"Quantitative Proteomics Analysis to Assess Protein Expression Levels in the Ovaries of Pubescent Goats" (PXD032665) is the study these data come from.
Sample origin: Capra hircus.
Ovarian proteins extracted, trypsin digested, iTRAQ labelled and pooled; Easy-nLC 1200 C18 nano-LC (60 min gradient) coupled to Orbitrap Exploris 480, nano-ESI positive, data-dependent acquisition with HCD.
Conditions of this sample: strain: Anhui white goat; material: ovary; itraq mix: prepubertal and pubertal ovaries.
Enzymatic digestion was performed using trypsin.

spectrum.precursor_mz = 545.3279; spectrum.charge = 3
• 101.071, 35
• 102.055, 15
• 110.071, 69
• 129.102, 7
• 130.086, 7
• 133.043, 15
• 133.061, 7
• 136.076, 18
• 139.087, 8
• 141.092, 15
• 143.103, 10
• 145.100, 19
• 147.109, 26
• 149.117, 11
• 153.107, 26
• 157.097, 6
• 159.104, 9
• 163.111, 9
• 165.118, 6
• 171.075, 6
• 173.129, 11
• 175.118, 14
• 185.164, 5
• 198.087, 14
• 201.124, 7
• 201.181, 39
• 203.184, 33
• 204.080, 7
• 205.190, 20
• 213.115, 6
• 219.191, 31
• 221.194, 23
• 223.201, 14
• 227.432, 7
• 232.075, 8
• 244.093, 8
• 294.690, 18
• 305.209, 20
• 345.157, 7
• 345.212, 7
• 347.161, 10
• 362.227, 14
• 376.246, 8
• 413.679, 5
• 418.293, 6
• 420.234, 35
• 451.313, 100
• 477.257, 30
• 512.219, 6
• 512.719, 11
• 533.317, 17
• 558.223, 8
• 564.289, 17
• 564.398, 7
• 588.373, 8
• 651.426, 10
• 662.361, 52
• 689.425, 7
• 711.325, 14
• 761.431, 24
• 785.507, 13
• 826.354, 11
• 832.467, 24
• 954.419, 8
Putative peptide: [+304.2054]-DLEVALTHK[+304.2054]
Estimated confidence: confident, 99%
Other contenders: none
Modifications: an iTRAQ 8-plex tag on the N-terminus and an iTRAQ 8-plex tag on K9; Molecular formula: C59[13C]14H124N18[15N]2O21; Calculated monoisotopic mass: 1632.9660 Da; Error: -2.5 ppm; Intensity explained: 37%; Bonds covered: 8 of 8; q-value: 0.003; Precursor neutral mass: 1632.962 Da; Order taken from the database: none
Fragment matches:
• 101.071, 35 ?
• 102.055, 15 immonium E
• 110.071, 69 immonium H
• 129.102, 7 ?
• 130.086, 7 ?
• 133.043, 15 ?
• 133.061, 7 ?
• 136.076, 18 ?
• 139.087, 8 ?
• 141.092, 15 ?
• 143.103, 10 ?
• 145.100, 19 ?
• 147.109, 26 ?
• 149.117, 11 ?
• 153.107, 26 ?
• 157.097, 6 ?
• 159.104, 9 ?
• 163.111, 9 ?
• 165.118, 6 ?
• 171.075, 6 ?
• 173.129, 11 ?
• 175.118, 14 ?
• 185.164, 5 ?
• 198.087, 14 ?
• 201.124, 7 ?
• 201.181, 39 ?
• 203.184, 33 ?
• 204.080, 7 ?
• 205.190, 20 ?
• 213.115, 6 ?
• 219.191, 31 ?
• 221.194, 23 ?
• 223.201, 14 ?
• 227.432, 7 ?
• 232.075, 8 ?
• 244.093, 8 ?
• 294.690, 18 y2²⁺
• 305.209, 20 intact tag
• 345.157, 7 ?
• 345.212, 7 y3²⁺
• 347.161, 10 ?
• 362.227, 14 ?
• 376.246, 8 ?
• 413.679, 5 ?
• 418.293, 6 ?
• 420.234, 35 b1
• 451.313, 100 y1
• 477.257, 30 ?
• 512.219, 6 ?
• 512.719, 11 ?
• 533.317, 17 b2
• 558.223, 8 ?
• 564.289, 17 ?
• 564.398, 7 ?
• 588.373, 8 y2
• 651.426, 10 ?
• 662.361, 52 b3
• 689.425, 7 y3
• 711.325, 14 ?
• 761.431, 24 b4
• 785.507, 13 ?
• 826.354, 11 ?
• 832.467, 24 b5
• 954.419, 8 ?